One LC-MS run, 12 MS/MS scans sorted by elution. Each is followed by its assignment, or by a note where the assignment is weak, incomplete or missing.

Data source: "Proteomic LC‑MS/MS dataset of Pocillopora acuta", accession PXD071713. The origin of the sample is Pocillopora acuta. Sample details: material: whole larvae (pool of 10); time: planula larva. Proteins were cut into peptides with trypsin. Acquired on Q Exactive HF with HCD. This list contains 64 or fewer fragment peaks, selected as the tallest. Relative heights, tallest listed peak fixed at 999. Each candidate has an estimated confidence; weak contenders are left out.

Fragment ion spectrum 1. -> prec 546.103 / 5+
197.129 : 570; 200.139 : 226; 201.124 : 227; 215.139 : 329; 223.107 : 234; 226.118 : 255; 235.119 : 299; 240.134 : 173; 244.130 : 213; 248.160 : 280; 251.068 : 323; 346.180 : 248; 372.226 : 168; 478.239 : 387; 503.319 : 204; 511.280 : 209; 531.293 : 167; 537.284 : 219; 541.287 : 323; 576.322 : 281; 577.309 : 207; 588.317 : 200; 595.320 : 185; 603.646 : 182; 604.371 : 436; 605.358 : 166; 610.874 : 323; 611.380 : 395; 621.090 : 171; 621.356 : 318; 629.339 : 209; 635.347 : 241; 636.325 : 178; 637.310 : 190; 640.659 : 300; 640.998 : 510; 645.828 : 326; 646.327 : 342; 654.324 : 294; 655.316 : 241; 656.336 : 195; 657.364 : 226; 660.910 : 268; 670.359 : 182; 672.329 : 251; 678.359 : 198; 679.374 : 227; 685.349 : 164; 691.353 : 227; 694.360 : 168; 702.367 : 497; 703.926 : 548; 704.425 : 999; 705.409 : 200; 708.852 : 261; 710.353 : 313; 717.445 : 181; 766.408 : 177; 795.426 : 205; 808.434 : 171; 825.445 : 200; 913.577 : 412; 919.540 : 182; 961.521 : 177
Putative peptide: DKPHVNIGTIGHVDHGKTTLTAAITK via the M+2 peak
Conf.: very high
Other contenders: none
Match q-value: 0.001 | Order not fixed by the main ion series: D1-K2, I7-I10, G11-H12, V13-D14, H15-K17, A22-I24, T25-K26
Fragment assignments: 226.118 = b2-18, 244.130 = b2, 248.160 = y2, 346.180 = b6(2+), 478.239 = b4, 503.319 = y5, 577.309 = b5, 604.371 = y6, 621.356 = y12(2+), 635.347 = b12(2+), 636.325 = b18(3+), 670.359 = y13-17(2+), 691.353 = b6, 717.445 = y7, 795.426 = y23(3+), 825.445 = y16(2+), 919.540 = y9

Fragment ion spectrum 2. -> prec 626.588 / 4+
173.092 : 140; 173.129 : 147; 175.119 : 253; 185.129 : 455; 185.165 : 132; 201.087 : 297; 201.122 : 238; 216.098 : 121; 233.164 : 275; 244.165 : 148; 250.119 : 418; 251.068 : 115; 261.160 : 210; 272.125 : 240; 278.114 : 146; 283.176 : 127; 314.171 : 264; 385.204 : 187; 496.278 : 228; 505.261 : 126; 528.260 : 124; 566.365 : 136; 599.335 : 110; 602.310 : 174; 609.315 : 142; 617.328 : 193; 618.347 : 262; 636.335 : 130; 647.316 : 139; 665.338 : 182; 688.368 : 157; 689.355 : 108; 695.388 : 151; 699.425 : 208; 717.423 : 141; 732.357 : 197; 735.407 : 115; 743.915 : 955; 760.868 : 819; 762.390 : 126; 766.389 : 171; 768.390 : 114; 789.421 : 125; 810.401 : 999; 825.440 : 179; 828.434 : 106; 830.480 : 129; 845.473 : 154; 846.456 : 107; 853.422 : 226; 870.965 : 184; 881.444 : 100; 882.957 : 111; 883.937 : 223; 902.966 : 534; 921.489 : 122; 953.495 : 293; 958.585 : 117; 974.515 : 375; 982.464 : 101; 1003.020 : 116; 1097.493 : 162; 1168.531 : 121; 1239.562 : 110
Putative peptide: IAEAIVTPGKGILAADESTGTM[Oxidation]GKR via the M+1 peak
Conf.: very high
Other contenders: none
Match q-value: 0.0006 | Order not fixed by the main ion series: I1-A2, P8-L13, G20-K24
Fragment assignments: 175.119 = y1, 185.129 = b2, 272.125 = int AEA, 283.176 = int PGK, 314.171 = b3, 385.204 = b4, 566.365 = int PGKGIL, 602.310 = y18(3+), 665.338 = y6, 766.389 = y7, 789.421 = y8-64, 853.422 = y8, 870.965 = y18-64(2+), 902.966 = y18(2+), 921.489 = y19-64(2+), 953.495 = y19(2+), 982.464 = y9, 1003.020 = y20(2+), 1097.493 = y10, 1168.531 = y11, 1239.562 = y12

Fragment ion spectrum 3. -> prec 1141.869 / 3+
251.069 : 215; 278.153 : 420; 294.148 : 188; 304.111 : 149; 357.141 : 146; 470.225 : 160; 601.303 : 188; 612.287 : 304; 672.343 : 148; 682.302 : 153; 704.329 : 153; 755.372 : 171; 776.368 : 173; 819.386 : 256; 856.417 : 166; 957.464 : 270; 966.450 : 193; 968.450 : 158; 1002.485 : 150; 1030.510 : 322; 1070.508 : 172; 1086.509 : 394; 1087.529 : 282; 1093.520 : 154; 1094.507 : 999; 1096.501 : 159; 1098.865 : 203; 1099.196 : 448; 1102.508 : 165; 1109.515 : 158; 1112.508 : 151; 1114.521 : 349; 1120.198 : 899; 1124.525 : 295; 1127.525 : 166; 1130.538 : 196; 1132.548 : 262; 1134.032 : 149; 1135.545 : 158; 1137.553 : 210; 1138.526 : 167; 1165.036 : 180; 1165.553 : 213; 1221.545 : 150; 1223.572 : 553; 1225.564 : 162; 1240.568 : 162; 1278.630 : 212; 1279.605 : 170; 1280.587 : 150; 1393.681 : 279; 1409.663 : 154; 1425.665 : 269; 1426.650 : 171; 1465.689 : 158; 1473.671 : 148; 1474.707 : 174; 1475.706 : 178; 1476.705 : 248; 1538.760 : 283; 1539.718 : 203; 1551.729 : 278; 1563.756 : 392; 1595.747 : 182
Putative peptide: FRCPEALFQ[+0.9840]PSFLGM[+15.9949]EASGIHETTYNSIMK via the M+2 peak
Conf.: high
Other contenders: none
Fragment assignments: 278.153 = y2, 470.225 = y8-18(2+), 612.287 = y10(2+), 704.329 = b6, 755.372 = y6, 776.368 = y14(2+), 856.417 = y7, 957.464 = y8, 1086.509 = y9, 1093.520 = b9, 1165.036 = y21(2+), 1223.572 = y10, 1393.681 = y12, 1551.729 = y14

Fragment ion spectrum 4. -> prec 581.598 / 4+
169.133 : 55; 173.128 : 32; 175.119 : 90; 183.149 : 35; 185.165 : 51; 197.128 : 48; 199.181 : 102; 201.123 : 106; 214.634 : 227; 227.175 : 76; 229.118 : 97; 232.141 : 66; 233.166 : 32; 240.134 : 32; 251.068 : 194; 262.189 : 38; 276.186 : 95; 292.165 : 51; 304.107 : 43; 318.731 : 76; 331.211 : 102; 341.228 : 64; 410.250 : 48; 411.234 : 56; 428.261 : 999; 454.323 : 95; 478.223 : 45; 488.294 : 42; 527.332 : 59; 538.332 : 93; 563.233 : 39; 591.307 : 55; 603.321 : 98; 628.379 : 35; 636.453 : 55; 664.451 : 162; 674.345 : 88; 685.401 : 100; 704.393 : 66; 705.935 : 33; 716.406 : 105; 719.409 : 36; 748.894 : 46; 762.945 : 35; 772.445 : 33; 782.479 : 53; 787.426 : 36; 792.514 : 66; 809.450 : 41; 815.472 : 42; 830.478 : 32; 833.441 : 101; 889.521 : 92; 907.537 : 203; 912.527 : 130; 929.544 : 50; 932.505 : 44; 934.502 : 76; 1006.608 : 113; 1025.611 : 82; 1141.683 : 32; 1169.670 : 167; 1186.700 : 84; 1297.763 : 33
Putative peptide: ALRLPLQDVYKIGGIGTVPVGR via the M+1 peak
Conf.: very high
Other contenders: none
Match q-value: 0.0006 | Order not fixed by the main ion series: A1-R3, L4-P5
Fragment assignments: 169.133 = int VP-28, 173.128 = int TV-28, 175.119 = y1, 197.128 = int VP, 201.123 = int TV, 214.634 = y4(2+), 232.141 = y2, 276.186 = b5(2+), 292.165 = int YK, 331.211 = y3, 341.228 = b3, 410.250 = y4-18, 411.234 = y4-17, 428.261 = y4, 527.332 = y5, 628.379 = y6, 636.453 = a6, 664.451 = b6, 685.401 = y7, 705.935 = b12(2+), 762.945 = b14(2+), 792.514 = b7, 889.521 = b8-18, 907.537 = b8, 912.527 = y10, 1006.608 = b9, 1025.611 = y11, 1169.670 = b10, 1297.763 = b11

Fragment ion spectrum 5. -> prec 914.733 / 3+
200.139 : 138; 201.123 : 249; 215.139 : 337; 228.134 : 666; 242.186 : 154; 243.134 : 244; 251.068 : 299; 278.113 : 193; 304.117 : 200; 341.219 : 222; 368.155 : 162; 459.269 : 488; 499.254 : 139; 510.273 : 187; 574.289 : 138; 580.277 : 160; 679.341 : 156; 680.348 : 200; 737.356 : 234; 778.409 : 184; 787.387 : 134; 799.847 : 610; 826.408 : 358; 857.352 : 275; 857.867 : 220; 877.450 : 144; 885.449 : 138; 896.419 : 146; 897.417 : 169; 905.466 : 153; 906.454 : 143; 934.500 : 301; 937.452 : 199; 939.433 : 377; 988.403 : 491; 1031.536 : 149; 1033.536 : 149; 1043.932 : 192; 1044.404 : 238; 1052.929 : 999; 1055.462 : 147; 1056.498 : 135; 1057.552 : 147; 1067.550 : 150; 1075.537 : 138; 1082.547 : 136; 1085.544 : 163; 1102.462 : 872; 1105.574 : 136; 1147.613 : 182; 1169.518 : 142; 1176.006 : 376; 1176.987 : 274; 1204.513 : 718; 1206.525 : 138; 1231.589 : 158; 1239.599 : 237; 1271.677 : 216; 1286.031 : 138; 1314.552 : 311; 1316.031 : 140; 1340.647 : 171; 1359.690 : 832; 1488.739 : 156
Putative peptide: LGYGFVEFDDSRDADDCVYDLNGR via the M+1 peak
Conf.: high
Other contenders: none
Fragment assignments: 278.113 = int GYG, 459.269 = y4, 574.289 = y5, 737.356 = y6, 799.847 = y14(2+), 857.352 = y15(2+), 939.433 = y8, 988.403 = y17(2+), 1043.932 = y18-18(2+), 1044.404 = y18-17(2+), 1052.929 = y18(2+), 1102.462 = y19(2+), 1176.006 = y20(2+), 1204.513 = y21(2+), 1286.031 = y22(2+), 1314.552 = y23(2+)

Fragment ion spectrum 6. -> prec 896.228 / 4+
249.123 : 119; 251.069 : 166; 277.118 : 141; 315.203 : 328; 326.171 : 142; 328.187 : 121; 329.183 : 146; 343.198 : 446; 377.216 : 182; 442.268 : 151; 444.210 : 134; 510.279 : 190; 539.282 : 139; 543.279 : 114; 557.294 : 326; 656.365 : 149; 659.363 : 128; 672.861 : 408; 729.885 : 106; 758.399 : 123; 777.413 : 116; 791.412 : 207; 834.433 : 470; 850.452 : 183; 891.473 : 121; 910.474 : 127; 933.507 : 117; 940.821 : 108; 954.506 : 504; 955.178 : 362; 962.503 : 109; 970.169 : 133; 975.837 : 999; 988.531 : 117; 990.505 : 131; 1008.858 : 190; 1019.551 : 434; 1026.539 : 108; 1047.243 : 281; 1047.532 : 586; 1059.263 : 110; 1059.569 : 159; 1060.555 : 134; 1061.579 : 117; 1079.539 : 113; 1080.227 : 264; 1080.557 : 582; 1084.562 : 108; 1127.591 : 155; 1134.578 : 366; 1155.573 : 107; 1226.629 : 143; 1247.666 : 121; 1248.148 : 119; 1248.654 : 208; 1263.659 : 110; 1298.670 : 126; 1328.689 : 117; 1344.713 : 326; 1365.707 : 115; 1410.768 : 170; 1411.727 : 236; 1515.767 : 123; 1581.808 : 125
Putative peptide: TGAIVDVPVGEGM[Oxidation]LGRVVDALGNPIDGKGTLADTTR via the M+1 peak
Conf.: moderate
Other contenders: TGAIVDVP[Oxidation]VGEGMLGRVVDALGNPIDGKGTLADTTR via the M+1 peak, very low
The peaks do not settle the modification site.
Fragment assignments (best match): 315.203 = a4, 326.171 = int PID, 328.187 = int IVD, 343.198 = b4, 377.216 = y3, 442.268 = b5, 510.279 = y10(2+), 539.282 = b6-18, 557.294 = b6, 656.365 = b7, 672.861 = y13(2+), 729.885 = y14(2+), 758.399 = y15(2+), 777.413 = y7, 834.433 = y8, 850.452 = y17(2+), 891.473 = y26(3+), 910.474 = y27(3+), 975.837 = y29(3+), 1008.858 = y30(3+), 1019.551 = y10, 1080.227 = y32(3+), 1080.557 = y32(3+) isotope, 1134.578 = y11, 1247.666 = y12, 1263.659 = y25-17(2+), 1344.713 = y13, 1365.707 = b28-17(2+), 1515.767 = y15

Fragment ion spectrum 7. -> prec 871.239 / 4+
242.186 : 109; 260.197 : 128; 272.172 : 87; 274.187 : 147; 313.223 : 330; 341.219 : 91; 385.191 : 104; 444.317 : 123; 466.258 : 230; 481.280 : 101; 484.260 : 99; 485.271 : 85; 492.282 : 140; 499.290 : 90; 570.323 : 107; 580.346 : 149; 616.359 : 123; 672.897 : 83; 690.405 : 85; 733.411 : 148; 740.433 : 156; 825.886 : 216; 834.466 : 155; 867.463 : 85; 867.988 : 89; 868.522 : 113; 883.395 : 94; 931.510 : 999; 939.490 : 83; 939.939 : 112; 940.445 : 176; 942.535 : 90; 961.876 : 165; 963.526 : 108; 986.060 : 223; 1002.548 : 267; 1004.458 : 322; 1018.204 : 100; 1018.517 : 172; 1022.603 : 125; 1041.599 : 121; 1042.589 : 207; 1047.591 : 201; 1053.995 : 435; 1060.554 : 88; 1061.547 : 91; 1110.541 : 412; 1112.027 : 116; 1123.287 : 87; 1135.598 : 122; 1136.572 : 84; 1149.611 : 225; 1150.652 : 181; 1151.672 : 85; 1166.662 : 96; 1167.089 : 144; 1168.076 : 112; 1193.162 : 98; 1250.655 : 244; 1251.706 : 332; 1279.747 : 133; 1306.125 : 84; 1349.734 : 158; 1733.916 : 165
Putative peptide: IGGIGTVPVGRVETGILKPGMVVTFAPTGLSTEVK via the M+1 peak
Conf.: high
Other contenders: none
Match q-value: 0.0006 | Order not fixed by the main ion series: G2-I4, G5-T6, P8-K18, P19-V22, G29-K35
Fragment assignments: 313.223 = a4, 341.219 = b4, 385.191 = int PGMV, 466.258 = y9(2+), 481.280 = b6-18, 484.260 = int PGMVV, 499.290 = b6, 580.346 = b7-18, 733.411 = y7, 834.466 = y8, 867.463 = y17(2+), 931.510 = y9, 961.876 = y28(3+), 1002.548 = y10, 1047.591 = y31(3+), 1123.287 = y34(3+), 1149.611 = y11, 1166.662 = b24(2+), 1250.655 = y12, 1349.734 = y13, 1733.916 = y17

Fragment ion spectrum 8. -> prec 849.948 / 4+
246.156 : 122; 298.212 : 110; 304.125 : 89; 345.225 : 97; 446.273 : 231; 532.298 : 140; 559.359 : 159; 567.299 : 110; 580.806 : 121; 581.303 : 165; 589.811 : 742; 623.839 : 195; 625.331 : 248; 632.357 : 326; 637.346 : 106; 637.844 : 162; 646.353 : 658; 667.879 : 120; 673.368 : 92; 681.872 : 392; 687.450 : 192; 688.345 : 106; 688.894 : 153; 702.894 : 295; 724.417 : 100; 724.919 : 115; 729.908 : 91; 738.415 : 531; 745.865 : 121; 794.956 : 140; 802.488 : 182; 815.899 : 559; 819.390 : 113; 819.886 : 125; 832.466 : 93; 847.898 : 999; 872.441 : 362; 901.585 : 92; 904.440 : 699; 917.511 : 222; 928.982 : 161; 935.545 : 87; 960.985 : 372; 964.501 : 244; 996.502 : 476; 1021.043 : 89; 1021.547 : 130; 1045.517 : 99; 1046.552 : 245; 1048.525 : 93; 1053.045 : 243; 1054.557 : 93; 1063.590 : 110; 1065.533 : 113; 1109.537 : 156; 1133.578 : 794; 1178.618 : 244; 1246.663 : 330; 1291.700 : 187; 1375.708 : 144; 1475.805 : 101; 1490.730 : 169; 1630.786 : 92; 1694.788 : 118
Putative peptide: ILQDHKSLQDIIAILGM[Oxidation]DELSEDDKLTVAR via the M+1 peak
Conf.: very high
Other contenders: none
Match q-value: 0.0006 | Order not fixed by the main ion series: I1-Q9, A29-R30
Fragment assignments: 246.156 = y2, 298.212 = int IIA, 345.225 = y3, 446.273 = y4, 532.298 = b9(2+), 559.359 = y5, 567.299 = y10(2+), 580.806 = b10-18(2+), 581.303 = b10-17(2+), 589.811 = b10(2+), 623.839 = y11(2+), 637.346 = b11-18(2+), 637.844 = b11-17(2+), 646.353 = b11(2+), 687.450 = y6, 702.894 = b12(2+), 729.908 = b13-17(2+), 738.415 = b13(2+), 745.865 = y13(2+), 794.956 = b14(2+), 815.899 = y15-64(2+), 819.390 = y14(2+), 819.886 = y14(2+) isotope, 847.898 = y15(2+), 872.441 = y16-64(2+), 904.440 = y16(2+), 917.511 = y8, 928.982 = y17-64(2+), 960.985 = y17(2+), 964.501 = y18-64(2+), 996.502 = y18(2+), 1021.043 = y19-64(2+), 1021.547 = y19-64(2+) isotope, 1046.552 = y9, 1053.045 = y19(2+), 1063.590 = b9, 1133.578 = y10, 1178.618 = b10, 1246.663 = y11, 1291.700 = b11, 1375.708 = y12, 1490.730 = y13, 1630.786 = y15-64, 1694.788 = y15

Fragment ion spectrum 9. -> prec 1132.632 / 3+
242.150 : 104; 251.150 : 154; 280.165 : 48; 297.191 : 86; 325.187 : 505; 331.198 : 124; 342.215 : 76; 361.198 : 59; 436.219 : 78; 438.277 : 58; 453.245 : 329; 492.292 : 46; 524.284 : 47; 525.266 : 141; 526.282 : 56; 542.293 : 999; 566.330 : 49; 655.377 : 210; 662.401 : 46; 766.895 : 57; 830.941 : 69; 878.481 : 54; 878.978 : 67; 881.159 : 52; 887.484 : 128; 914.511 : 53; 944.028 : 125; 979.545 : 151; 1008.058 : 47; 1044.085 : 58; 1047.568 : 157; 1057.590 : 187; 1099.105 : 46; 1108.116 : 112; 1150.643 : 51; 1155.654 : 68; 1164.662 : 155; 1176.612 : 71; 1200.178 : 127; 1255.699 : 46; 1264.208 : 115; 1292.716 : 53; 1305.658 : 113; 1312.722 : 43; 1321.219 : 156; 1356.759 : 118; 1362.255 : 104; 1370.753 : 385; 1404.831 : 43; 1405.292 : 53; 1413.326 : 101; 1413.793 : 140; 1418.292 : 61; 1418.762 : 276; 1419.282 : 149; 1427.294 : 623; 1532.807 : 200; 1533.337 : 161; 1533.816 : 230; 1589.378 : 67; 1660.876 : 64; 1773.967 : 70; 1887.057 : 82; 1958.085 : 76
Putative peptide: HLQLAVRNDEELNKLLAGVTIAQGGVLPNIQA via the M+1 peak
Conf.: very high
Other contenders: none
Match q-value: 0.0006 | Order not fixed by the main ion series: H1-L2, Q3-L4, A5-V6, R7-D9, L12-N13, P28-N29, Q31-A32
Fragment assignments: 242.150 = int LQ, 251.150 = b2, 325.187 = int LPN, 331.198 = y3, 361.198 = b3-18, 453.245 = int PNIQ, 492.292 = b4, 524.284 = b9(2+), 525.266 = y5-17, 542.293 = y5, 655.377 = y6, 662.401 = b6, 766.895 = b13(2+), 830.941 = b14(2+), 878.481 = b15-18(2+), 878.978 = b15-17(2+), 887.484 = b15(2+), 944.028 = b16(2+), 979.545 = b17(2+), 1008.058 = b18(2+), 1047.568 = b9, 1057.590 = b19(2+), 1099.105 = b20-18(2+), 1108.116 = b20(2+), 1155.654 = b21-18(2+), 1164.662 = b21(2+), 1176.612 = b10, 1200.178 = b22(2+), 1255.699 = b23-17(2+), 1264.208 = b23(2+), 1292.716 = b24(2+), 1305.658 = b11, 1312.722 = b25-17(2+), 1321.219 = b25(2+), 1362.255 = b26-17(2+), 1370.753 = b26(2+), 1418.292 = b27-18(2+), 1427.294 = b27(2+), 1589.378 = b30(2+), 1660.876 = b14, 1773.967 = b15, 1887.057 = b16, 1958.085 = b17

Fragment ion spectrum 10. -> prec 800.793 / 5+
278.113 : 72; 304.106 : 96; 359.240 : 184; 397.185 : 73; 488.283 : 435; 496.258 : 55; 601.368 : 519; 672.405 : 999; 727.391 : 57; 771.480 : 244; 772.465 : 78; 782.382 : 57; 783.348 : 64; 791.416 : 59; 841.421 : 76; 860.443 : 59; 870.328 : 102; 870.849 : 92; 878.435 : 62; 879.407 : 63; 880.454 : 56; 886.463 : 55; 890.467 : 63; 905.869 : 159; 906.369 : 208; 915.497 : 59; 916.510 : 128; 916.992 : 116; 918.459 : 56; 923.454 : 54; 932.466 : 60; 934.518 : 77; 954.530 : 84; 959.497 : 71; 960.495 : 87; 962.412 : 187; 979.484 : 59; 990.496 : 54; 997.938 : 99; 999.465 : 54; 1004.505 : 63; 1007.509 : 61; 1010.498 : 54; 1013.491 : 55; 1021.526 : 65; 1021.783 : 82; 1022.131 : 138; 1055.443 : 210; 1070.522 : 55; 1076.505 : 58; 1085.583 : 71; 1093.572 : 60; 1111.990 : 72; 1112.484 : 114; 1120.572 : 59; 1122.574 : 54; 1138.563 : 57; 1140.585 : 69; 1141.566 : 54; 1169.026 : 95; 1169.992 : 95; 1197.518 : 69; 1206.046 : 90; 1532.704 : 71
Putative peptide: GYGFVEFDDHRDADDAIADLNGKELLGEYVALELAR via the M+3 peak
Conf.: moderate
Other contenders: GYGFVEFDDHRDADDAIADLN[Deamidated]GKELLGEYVALELAR via the M+2 peak, very low
A deamidated peptide is hard to tell from a heavier isotope of the unmodified one.
Fragment assignments (best match): 278.113 = b3, 359.240 = y3, 488.283 = y4, 601.368 = y5, 672.405 = y6, 771.480 = y7, 905.869 = b16(2+), 906.369 = b16(2+) isotope, 962.412 = b17(2+), 997.938 = b18(2+), 1055.443 = b19(2+), 1085.583 = y20-17(2+), 1111.990 = b20(2+), 1112.484 = b20(2+) isotope, 1197.518 = b22(2+)

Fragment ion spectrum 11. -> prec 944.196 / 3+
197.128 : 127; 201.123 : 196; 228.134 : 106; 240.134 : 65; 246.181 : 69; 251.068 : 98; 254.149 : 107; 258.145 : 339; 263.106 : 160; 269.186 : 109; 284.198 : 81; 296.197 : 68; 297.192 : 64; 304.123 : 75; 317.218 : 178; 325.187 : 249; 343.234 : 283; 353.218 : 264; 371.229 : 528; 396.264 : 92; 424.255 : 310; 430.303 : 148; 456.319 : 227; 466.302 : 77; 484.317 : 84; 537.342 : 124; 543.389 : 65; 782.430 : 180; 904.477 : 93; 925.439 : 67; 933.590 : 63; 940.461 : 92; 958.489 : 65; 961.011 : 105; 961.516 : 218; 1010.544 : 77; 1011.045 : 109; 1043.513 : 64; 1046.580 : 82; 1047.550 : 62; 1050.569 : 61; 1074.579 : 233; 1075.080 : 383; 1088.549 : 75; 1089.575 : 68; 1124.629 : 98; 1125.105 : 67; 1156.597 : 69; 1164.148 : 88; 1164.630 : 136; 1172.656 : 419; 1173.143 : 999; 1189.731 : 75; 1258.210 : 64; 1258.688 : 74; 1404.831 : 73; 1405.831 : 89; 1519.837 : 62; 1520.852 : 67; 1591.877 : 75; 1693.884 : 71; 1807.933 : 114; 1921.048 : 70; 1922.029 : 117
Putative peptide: ISLGLPVGAVINCADNTGAKNLYIIAVK via the M+3 peak
Conf.: high
Other contenders: none
Fragment assignments: 201.123 = b2, 228.134 = int VGA, 240.134 = int SLG-18, 246.181 = y2, 254.149 = int PVG, 258.145 = int SLG, 284.198 = int LGL, 296.197 = b3-18, 317.218 = y3, 325.187 = int PVGA, 343.234 = a4, 353.218 = b4-18, 371.229 = b4, 424.255 = int PVGAV, 430.303 = y4, 456.319 = a5, 466.302 = b5-18, 484.317 = b5, 537.342 = int PVGAVI, 543.389 = y5, 904.477 = y17(2+), 933.590 = y8, 961.011 = y18(2+), 961.516 = y18(2+) isotope, 1010.544 = y19(2+), 1011.045 = y19(2+) isotope, 1074.579 = y21(2+), 1075.080 = y21(2+) isotope, 1172.656 = y23(2+), 1189.731 = y11, 1404.831 = y13, 1405.831 = y13 isotope, 1519.837 = y14, 1520.852 = y14 isotope, 1693.884 = y16, 1807.933 = y17, 1921.048 = y18

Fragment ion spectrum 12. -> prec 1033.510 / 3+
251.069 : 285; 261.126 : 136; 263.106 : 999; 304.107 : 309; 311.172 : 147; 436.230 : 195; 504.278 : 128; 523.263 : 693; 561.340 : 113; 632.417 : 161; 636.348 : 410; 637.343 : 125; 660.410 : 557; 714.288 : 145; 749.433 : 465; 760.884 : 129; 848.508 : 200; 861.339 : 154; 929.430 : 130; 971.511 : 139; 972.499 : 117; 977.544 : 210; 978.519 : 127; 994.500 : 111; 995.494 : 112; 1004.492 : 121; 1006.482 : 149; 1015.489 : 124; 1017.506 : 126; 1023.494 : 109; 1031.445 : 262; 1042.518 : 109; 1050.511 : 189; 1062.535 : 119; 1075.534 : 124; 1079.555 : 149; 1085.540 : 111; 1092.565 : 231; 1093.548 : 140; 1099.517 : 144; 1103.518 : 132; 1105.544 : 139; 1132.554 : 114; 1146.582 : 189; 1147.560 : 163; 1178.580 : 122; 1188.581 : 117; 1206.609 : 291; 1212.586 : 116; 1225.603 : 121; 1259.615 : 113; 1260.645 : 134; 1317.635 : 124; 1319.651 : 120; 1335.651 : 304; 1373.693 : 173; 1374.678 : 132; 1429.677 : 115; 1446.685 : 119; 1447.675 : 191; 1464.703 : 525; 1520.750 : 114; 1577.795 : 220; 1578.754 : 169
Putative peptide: KITAFVPNDGCLNFIEENDEVLISGFGR via the M+1 peak
Conf.: moderate
Other contenders: KITAFVPN[+0.9840]DGCLNFIEENDEVLISGFGR, very low
A deamidated peptide is hard to tell from a heavier isotope of the unmodified one.
Fragment assignments (best match): 311.172 = int VPN, 436.230 = y4, 523.263 = y5, 561.340 = b5, 632.417 = a6, 636.348 = y6, 660.410 = b6, 749.433 = y7, 760.884 = b14(2+), 848.508 = y8, 977.544 = y9, 994.500 = b18-18(2+), 1075.534 = y10-17, 1092.565 = y10, 1146.582 = b11, 1206.609 = y11, 1317.635 = y12-18, 1335.651 = y12, 1373.693 = b13, 1446.685 = y13-18, 1447.675 = y13-17, 1464.703 = y13, 1520.750 = b14, 1577.795 = y14